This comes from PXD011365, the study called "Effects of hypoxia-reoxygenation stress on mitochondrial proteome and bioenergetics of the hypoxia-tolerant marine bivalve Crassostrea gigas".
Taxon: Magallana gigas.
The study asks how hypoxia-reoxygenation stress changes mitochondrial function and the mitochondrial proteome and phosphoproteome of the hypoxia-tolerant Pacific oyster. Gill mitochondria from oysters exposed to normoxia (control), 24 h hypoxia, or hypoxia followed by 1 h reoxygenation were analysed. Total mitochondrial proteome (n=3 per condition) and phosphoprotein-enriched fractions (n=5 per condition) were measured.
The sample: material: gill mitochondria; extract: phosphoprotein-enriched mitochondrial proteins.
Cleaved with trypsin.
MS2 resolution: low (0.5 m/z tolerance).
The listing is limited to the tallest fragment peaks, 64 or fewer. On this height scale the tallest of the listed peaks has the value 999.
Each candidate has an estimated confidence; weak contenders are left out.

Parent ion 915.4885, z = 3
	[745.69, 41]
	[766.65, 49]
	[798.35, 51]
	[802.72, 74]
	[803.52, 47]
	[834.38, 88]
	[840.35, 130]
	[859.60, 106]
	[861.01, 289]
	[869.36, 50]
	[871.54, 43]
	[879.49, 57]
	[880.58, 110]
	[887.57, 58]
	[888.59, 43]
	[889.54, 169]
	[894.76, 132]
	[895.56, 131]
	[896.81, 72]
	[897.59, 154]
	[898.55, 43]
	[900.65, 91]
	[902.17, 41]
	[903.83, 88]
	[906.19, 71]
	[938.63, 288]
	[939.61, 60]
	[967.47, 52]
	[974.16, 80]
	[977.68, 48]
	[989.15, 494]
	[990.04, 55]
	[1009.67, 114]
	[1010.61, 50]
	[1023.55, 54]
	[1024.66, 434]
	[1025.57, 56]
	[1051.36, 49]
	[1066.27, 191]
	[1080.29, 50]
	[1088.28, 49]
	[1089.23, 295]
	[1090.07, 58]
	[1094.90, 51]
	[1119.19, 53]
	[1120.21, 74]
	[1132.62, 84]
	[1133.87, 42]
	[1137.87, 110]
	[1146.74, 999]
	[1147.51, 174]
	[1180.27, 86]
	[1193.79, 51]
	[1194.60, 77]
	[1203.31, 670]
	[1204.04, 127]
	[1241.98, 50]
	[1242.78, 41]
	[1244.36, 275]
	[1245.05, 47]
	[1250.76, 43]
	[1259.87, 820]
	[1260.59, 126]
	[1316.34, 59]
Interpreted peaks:
- y21^2, 1146.74
- y23^2 or y11, 1259.87
- y22^2, 1203.31
- y18^2, 989.15
- y19^2, 1024.66
- y20^2, 1089.23
- y17^2, 938.63
- y8-H2O, 897.59
- y23^3, 840.35
- y15^2, 859.60
- y24^2, 1316.34
- b8, 869.36
Peptide: ILLLDEATSALDTESEKIVQEALDK
Confidence: 99%
Elemental formula: C119H202N28O45
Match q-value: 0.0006